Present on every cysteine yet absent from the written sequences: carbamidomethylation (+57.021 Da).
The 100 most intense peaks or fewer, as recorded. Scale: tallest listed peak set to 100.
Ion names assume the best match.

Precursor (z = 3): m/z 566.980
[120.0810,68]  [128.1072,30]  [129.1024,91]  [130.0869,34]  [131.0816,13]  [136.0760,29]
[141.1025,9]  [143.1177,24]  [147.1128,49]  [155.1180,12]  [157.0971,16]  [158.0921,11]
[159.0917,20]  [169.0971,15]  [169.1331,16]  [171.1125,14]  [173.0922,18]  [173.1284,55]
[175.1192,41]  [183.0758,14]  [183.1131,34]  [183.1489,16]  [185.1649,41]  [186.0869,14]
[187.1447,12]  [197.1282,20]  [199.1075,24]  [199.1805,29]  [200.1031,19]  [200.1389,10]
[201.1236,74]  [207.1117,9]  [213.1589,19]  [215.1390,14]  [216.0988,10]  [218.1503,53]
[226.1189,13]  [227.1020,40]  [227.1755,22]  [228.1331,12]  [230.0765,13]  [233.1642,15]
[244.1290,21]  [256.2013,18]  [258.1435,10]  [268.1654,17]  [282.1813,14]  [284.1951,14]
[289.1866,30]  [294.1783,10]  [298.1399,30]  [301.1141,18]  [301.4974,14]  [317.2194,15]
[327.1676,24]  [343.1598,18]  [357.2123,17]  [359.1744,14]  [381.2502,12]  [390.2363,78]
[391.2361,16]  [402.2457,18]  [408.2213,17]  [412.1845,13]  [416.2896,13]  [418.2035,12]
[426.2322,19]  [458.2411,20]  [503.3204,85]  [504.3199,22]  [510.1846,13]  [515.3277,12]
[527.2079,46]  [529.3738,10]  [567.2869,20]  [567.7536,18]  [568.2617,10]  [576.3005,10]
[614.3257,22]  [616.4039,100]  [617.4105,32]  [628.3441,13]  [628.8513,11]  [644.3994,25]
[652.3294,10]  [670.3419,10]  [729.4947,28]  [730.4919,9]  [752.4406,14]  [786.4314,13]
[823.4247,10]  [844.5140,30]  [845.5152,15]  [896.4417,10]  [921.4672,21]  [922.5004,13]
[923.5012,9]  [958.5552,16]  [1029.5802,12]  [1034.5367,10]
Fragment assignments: y1-H2O 129.1024, y1-NH3 130.0869, y1 147.1128, a2 173.1284, b2-H2O 183.1131, y2-H2O 200.1389, b2 201.1236, y2 218.1503, int. VGS-H2O 226.1189, int. VGS 244.1290, int. TVG 258.1435, b3-H2O 282.1813, y3 289.1866, int. PEA 298.1399, int. AND 301.1141, int. NDL 343.1598, b4 357.2123, y4 390.2363, y4 iso1 391.2361, int. PEAN 412.1845, b5-H2O 426.2322, y5 503.3204, y5 iso1 504.3199, int. PEAND 527.2079, y6 616.4039, y6 iso1 617.4105, y12++ 628.3441, y12++ iso1 628.8513, b7-H2O 652.3294, b7 670.3419, y7 729.4947, y7 iso1 730.4919, y8 844.5140, y8 iso1 845.5152, y9 958.5552, y10 1029.5802
Best match: VTVGSPEANDLLITAAK
Conf.: 0.99
Competing matches: none in contention
Calculated monoisotopic mass: 1697.9200 Da | Matched intensity: 50% | Bonds covered: 13 of 16 | Measured neutral mass: 1697.918 Da | Order not fixed by the main ion series: V1-T2, V3-G4, P6-E7

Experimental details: The sample was sourced from Streptomyces peucetius subsp. caesius. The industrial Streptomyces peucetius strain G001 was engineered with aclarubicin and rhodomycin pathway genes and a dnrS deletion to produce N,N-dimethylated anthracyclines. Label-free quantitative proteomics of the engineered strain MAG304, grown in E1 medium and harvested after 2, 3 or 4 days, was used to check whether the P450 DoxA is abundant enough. Protease: trypsin. The fragmentation method was HCD, and the measurements were made on Q Exactive HF.